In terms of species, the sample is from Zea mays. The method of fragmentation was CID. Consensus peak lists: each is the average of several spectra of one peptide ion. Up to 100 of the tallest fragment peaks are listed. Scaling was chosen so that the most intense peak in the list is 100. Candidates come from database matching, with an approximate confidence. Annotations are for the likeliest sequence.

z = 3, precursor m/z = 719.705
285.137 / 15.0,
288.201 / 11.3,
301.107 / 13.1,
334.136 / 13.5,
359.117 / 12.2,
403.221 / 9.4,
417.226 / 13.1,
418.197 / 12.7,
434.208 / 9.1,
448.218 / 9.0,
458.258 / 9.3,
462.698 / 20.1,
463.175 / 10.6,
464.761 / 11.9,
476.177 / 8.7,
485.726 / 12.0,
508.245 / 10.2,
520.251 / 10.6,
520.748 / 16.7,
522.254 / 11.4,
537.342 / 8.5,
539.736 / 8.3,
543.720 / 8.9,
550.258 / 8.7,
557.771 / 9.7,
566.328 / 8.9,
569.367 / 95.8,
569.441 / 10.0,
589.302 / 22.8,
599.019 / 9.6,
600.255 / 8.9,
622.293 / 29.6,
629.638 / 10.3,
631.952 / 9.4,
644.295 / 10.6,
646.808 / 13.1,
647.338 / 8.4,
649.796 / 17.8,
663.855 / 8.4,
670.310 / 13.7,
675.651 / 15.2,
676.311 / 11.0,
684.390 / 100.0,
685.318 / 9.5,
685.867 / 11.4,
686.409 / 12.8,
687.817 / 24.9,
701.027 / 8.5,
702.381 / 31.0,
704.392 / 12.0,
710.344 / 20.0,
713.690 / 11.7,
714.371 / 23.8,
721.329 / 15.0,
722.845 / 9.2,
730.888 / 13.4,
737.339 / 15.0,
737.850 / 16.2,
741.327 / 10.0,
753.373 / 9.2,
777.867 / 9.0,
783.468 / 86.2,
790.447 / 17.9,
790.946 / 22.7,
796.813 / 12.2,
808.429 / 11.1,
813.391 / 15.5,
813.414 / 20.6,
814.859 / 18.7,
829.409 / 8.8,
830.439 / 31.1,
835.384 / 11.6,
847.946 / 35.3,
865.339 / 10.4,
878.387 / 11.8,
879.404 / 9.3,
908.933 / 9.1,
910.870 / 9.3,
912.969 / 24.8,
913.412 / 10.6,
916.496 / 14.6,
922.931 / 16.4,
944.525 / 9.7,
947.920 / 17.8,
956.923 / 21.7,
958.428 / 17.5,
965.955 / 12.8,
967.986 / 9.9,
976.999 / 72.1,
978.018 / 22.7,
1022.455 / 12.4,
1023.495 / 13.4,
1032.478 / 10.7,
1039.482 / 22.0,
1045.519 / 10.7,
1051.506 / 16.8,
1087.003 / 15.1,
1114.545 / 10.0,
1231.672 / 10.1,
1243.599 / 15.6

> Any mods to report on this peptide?
No modification to report.

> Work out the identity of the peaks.
* 288.20 = y2 +LR
* 569.37 = y5 +PAL
* 684.39 = y6 +D
* 783.47 = y7 +V
* 790.45 = y14++
* 847.95 = y15++ +D
* 977.00 = y17++ +EE
* 334.14 = b3 +GFE
* 463.18 = b4 +E
* 522.25 = b9++
* 1114.55 = b10 +A
* 557.77 = b10++
* 1243.60 = b11 +E
* 622.29 = b11++
* 687.82 = b12++ +M
* 737.34 = b13++ +V
* 967.99 = y17-H2O++
* 913.41 = b8-NH3
* 713.69 = parent-H2O+++
* 737.85 = b13++ isotope
* 790.95 = y14++ isotope

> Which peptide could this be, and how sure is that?
GFEEDVRPLAEMVDPALLR (confident)

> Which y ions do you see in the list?
y2, y5, y6, y7, y14, y15 and y17.